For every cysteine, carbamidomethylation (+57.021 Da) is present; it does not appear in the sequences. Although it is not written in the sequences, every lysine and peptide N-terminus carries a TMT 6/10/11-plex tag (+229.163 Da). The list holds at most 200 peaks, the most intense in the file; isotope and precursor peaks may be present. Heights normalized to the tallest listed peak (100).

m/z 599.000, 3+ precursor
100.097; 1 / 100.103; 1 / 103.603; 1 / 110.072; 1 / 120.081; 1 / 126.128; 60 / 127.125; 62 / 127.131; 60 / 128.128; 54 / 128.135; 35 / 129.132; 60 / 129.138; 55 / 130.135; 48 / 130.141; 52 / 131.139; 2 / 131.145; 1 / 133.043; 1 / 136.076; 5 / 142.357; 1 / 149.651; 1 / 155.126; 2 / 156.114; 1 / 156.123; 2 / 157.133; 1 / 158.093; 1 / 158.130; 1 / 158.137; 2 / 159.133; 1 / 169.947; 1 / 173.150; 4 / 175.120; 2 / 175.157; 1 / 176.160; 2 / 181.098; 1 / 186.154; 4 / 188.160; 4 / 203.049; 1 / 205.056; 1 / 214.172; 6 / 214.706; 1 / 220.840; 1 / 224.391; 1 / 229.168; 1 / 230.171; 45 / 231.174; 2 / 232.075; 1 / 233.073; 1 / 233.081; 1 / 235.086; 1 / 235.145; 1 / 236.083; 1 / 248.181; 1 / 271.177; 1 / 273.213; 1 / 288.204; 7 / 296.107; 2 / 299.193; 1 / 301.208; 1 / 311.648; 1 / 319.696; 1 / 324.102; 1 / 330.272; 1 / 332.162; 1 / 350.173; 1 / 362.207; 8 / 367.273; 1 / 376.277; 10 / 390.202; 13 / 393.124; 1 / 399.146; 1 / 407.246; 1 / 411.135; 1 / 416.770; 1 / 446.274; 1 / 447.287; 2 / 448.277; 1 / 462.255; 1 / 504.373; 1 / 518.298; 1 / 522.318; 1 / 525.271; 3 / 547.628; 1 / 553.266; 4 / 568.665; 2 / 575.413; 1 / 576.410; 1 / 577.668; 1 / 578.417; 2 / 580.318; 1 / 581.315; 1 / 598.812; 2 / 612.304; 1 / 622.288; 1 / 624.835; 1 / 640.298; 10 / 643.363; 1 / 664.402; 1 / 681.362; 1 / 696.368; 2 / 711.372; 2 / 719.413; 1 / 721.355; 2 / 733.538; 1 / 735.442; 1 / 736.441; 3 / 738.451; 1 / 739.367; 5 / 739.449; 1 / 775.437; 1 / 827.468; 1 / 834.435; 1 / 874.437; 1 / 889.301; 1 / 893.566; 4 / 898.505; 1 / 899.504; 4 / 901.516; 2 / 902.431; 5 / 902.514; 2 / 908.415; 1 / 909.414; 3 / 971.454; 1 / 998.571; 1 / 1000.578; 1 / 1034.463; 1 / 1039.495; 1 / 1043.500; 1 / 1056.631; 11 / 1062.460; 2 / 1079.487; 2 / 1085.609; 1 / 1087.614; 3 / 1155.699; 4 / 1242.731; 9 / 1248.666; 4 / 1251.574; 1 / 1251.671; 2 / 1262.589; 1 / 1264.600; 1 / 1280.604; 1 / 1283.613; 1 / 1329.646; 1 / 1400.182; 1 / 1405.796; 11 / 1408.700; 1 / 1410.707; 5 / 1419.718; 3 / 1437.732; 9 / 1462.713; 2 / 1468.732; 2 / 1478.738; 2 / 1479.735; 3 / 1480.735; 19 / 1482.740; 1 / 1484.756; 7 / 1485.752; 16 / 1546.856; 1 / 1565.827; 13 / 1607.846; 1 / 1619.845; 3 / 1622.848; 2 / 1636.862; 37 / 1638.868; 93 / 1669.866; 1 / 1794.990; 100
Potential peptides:
1. CYSVYCKK: 99%
Modified residues: only the fixed ones
Elemental formula: C72[13C]12H134N15[15N]3O20S2
Calculated mass: 1793.9777 Da
Matched intensity: 69%
Bonds covered: 7 of 7
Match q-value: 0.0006
Taxon: Homo sapiens
Neutral mass: 1793.978 Da
Fragment annotation: 1794.990 parent, 127.125 tag reporter, 129.132 tag reporter, 126.128 tag reporter, 127.131 tag reporter, 129.138 tag reporter, 128.128 tag reporter, 130.141 tag reporter, 130.135 tag reporter, 230.171 cleaved tag, 128.135 tag reporter, 390.202 b1, 1056.631 y4, 1405.796 y7, 640.298 b3, 376.277 y1, 1242.731 y6, 362.207 a1, 739.367 b4, 902.431 b5, 136.076 Y immonium, 1155.699 y5, 553.266 b2, 893.566 y3, 1419.718 b7, 525.271 a2, 231.174 cleaved tag isotope, 711.372 a4, 447.287 y3++, 131.139 tag reporter, 1062.460 b6, 721.355 b4-H2O, 131.145 tag reporter, 622.288 b3-H2O, 733.538 y2, 133.043 C(cam) immonium, 612.304 a3, 332.162 int. YSV-H2O, 367.273 y2++, 1034.463 a6, 350.173 int. YSV, 874.437 a5, 681.362 int. YCK

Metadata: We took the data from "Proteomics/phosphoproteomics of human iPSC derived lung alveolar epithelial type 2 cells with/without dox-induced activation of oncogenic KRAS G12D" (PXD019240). Sample: Homo sapiens. Recorded for this sample: strain: iPSC line with NKX2-1 GFP and SFTPC tdTomato reporters; material: iPSC-derived alveolar epithelial type 2 cells; genotype: doxycycline-inducible KRAS G12D in AAVS1; extract: whole proteome; tmt mix: doxycycline vs vehicle. Digestion enzyme: trypsin. Acquired on Q Exactive HF-X. Charge deconvolution was applied to those fragments whose charge was readable.